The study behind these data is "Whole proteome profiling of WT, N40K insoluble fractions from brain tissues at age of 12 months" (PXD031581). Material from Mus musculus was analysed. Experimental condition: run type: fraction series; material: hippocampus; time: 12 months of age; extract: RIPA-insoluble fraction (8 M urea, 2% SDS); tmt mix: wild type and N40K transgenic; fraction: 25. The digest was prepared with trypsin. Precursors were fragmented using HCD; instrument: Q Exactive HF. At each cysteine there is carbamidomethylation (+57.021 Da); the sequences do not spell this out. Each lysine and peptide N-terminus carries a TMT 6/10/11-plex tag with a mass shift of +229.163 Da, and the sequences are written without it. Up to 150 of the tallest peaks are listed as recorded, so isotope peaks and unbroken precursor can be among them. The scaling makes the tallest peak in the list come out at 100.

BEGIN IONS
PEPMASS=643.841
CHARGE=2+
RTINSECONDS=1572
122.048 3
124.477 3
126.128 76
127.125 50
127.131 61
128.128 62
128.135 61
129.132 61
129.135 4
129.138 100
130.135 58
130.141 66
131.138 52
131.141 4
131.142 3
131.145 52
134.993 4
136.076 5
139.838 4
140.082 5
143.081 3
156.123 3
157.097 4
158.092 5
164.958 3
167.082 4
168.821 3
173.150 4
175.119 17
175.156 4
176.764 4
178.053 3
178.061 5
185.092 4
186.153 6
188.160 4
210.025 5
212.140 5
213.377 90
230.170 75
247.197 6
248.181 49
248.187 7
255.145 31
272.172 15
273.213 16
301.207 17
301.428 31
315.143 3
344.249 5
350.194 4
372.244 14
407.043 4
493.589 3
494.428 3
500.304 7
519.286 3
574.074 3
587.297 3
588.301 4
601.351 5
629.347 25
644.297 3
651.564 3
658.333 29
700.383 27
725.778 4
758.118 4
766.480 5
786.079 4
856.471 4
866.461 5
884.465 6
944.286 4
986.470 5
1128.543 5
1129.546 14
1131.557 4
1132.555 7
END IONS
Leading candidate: AAQEAPSMPR
How sure: very high, 99%
Formula: C51[13C]4H92N15[15N]O17S
Theoretical neutral mass: 1285.6652 Da
Backbone bonds with an ion: 8 of 9
Source protein: 2-aminoethanethiol dioxygenase (Ado, A0AA74KTB8)
Measured neutral mass: 1285.667 Da
What each peak is: 175.119 y1; 272.172 y2; 587.297 y5; 658.333 y6; 986.470 y9; 301.207 b1; 372.244 b2; 500.304 b3; 629.347 b4; 700.383 b5; 884.465 b7; 158.092 y1-17; 255.145 y2-17; 866.461 b7-18; 273.213 a1; 344.249 a2; 601.351 a4; 856.471 a7; 230.170 intact tag; 126.128 reporter ion; 127.125 reporter ion; 127.131 reporter ion; 128.128 reporter ion; 128.135 reporter ion; 129.132 reporter ion; 129.135 reporter ion; 129.138 reporter ion; 130.135 reporter ion; 130.141 reporter ion; 131.138 reporter ion; 131.141 reporter ion; 131.142 reporter ion; 131.145 reporter ion